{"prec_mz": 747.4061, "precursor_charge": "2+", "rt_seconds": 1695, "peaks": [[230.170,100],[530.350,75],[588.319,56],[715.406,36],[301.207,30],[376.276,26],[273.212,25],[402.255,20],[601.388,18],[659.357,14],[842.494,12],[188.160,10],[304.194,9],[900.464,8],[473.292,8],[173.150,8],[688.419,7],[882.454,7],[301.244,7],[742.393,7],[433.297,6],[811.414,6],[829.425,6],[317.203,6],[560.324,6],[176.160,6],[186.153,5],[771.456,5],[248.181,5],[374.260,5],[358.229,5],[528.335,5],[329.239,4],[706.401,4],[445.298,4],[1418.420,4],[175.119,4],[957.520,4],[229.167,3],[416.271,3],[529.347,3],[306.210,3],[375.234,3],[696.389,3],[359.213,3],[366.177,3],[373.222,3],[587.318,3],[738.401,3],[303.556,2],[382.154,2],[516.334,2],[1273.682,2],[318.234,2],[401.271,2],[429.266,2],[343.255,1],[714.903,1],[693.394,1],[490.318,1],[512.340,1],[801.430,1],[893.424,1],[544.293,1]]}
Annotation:
y1	376.276
y2	433.297
y3	530.350
y4	601.388
y5	688.419
b1	301.207
b2	402.255
b3	473.292
b4	588.319
b5	659.357
b7	893.424
y2-NH3	416.271
y3-H2O	512.340
y6-CH4SO	771.456
y7-CH4SO	842.494
y8-CH4SO	957.520
b6-CH4SO	742.393
b7-CH4SO	829.425
b8-CH4SO	900.464
a1	273.212
a2	374.260
a3	445.298
a4	560.324
prec-CH4SO^2	715.406
prec-H2O^2	738.401
cleaved tag	230.170
Call: (+229.16)-ATADAM(+15.99)SAPGK(+229.16)
Est. probability: 0.99
Modified residues: a TMT 6/10/11-plex tag on the N-terminus, oxidation on M6 and a TMT 6/10/11-plex tag on K11 | Precursor mass error: +1.0 ppm | Bond coverage: 10 of 10 | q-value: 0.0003 | Organism: Emiliania huxleyi | Measured neutral mass: 1492.798 Da | Order not fixed by the main ion series: none

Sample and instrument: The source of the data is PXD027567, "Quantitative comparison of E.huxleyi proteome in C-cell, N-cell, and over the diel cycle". Organism(s): Emiliania huxleyi. Digestion was done with trypsin. Measured on Q Exactive HF (HCD).